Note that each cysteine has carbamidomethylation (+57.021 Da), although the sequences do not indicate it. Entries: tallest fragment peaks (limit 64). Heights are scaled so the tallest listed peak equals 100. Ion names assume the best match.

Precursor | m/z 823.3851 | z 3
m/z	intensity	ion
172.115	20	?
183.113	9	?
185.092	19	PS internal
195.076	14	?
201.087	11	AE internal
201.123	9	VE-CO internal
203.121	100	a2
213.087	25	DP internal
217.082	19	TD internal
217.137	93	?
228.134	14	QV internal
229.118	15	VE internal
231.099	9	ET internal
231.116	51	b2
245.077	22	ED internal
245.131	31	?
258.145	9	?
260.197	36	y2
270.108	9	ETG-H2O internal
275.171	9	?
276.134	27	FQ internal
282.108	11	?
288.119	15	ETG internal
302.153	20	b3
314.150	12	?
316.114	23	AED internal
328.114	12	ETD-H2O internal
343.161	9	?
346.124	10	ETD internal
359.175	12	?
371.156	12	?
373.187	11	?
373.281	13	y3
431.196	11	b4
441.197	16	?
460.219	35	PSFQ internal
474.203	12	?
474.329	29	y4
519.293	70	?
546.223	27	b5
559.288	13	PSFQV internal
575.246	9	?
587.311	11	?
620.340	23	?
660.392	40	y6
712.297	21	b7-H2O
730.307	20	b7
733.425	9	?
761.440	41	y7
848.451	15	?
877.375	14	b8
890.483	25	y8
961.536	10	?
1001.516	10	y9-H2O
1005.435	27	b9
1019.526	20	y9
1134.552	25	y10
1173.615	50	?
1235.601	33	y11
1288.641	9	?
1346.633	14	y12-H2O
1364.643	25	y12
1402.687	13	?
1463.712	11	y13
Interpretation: MVAEDPSFQVETDEETGETILK
Probability correct: 0.99
Molecular formula: C105H166N24O42S
Calculated monoisotopic mass: 2467.1312 Da
Error: +0.9 ppm
Backbone bonds with an ion: 17 of 21
Source protein: Elongation factor G (fusA, B6ENH1)
Residues: 427-448
Neutral mass: 2467.133 Da
Order not fixed by the main ion series: M1-V2, P6-S7, G17-E18, L21-K22

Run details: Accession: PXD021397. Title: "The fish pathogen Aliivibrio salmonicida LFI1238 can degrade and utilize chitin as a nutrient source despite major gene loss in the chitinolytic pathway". Taxonomy: Aliivibrio salmonicida LFI1238. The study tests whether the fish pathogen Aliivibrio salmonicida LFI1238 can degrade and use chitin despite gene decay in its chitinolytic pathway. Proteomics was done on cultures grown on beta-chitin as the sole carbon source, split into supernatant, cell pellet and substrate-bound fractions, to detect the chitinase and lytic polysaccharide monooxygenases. Conditions of this sample: strain: LFI1238; medium: minimal medium with 1% beta-chitin as sole carbon source; time: mid-exponential phase. enzyme=trypsin. Instrument: Q Exactive (fragmentation by HCD).